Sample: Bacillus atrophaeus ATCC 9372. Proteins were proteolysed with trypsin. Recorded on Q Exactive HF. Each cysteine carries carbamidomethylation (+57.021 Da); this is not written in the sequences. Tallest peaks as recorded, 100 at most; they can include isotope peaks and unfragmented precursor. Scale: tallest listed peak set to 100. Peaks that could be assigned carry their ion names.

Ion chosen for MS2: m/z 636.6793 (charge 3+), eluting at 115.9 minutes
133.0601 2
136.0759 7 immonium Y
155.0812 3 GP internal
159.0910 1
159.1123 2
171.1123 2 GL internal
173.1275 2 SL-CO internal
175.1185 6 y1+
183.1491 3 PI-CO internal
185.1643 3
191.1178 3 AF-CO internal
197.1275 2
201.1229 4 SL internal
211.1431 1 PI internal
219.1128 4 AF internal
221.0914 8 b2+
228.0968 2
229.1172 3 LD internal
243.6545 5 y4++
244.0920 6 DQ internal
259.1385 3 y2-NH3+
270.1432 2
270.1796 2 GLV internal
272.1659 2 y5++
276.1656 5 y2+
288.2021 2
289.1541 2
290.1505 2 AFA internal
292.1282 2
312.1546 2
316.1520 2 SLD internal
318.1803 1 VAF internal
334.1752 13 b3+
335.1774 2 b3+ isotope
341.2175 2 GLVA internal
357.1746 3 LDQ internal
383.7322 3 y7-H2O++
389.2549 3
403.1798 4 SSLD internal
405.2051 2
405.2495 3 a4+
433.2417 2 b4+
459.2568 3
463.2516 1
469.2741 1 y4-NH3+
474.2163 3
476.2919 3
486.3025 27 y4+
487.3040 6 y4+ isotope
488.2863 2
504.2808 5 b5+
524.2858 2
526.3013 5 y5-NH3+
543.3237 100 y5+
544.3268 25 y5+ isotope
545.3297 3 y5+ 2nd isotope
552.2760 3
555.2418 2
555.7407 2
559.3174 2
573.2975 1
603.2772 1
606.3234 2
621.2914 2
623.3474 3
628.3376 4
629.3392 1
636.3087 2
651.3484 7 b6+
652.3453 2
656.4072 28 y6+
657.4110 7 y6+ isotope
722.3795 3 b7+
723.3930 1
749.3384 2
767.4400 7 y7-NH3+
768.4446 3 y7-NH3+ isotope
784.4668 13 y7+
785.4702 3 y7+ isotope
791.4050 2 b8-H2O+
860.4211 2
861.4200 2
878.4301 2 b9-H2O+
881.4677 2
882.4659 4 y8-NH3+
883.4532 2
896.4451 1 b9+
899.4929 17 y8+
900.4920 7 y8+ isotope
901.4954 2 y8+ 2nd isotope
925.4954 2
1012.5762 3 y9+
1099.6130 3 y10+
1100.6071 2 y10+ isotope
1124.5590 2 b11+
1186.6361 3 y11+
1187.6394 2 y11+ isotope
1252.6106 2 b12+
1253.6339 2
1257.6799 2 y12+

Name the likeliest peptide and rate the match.
YGLVAFASSLDQIGPITR
Confidence: firm
Could also be: none close

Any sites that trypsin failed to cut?
There are none.

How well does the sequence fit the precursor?
Calculation gives m/z 636.6790, hence an error of +0.4 ppm.